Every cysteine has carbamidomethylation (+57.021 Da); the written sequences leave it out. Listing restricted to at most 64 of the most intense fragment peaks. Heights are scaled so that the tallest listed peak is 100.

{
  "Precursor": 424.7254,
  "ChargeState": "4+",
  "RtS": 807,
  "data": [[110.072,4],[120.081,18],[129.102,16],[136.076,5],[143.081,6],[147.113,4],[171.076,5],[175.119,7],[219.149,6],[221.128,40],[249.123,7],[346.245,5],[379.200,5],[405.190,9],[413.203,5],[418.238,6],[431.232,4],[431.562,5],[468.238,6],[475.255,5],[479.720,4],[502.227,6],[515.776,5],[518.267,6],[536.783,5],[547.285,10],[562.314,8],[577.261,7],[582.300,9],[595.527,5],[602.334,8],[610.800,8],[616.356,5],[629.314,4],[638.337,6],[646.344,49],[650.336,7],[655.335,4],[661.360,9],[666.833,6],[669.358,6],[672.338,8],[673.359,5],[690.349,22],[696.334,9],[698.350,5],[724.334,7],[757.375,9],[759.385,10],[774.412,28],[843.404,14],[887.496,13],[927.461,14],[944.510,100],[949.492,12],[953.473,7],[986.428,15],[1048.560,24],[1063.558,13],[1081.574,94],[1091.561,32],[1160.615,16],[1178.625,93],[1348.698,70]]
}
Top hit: TFVGP[Oxidation]PHGIQVERDK
ID confidence: toss-up, 50%
Also possible: TFVGPP[Oxidation]HGIQVERDK, long shot, 15%
Measured neutral mass: 1694.872 Da
What each peak is under the best match:
110.072 → imm H
120.081 → imm F
129.102 → y(1)-H2O
143.081 → internal-GP[Oxidation]-CO
147.113 → y(1)
171.076 → internal-GP[Oxidation]
221.128 → a(2)
249.123 → b(2)
379.200 → y(6)-NH3(2+)
405.190 → internal-GP[Oxidation]PH
418.238 → y(3)
431.232 → y(11)(3+)
431.562 → y(11)(3+) M+1
518.267 → b(5)
547.285 → y(4)
646.344 → y(5)
757.375 → y(6)-NH3
774.412 → y(6)
887.496 → y(7)
944.510 → y(8)
1063.558 → y(9)-H2O
1081.574 → y(9)
1160.615 → y(10)-H2O
1178.625 → y(10)
1348.698 → y(12)

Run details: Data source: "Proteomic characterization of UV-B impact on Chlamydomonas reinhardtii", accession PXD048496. Source organism: Chlamydomonas reinhardtii. Cells disrupted with glass beads; membrane-enriched pellet solubilized in SDS/Laemmli, stacked in NuPAGE gel, in-gel trypsin digestion; nanoLC-MS/MS on a C18 column with 120-min gradient, Q Exactive HF, label-free. Conditions of this sample: material: cells, membrane-enriched pellet; treatment: UV-B; time: 16 h; medium: High Salt Medium. Digestion enzyme: trypsin. The instrument in this experiment was Q Exactive HF.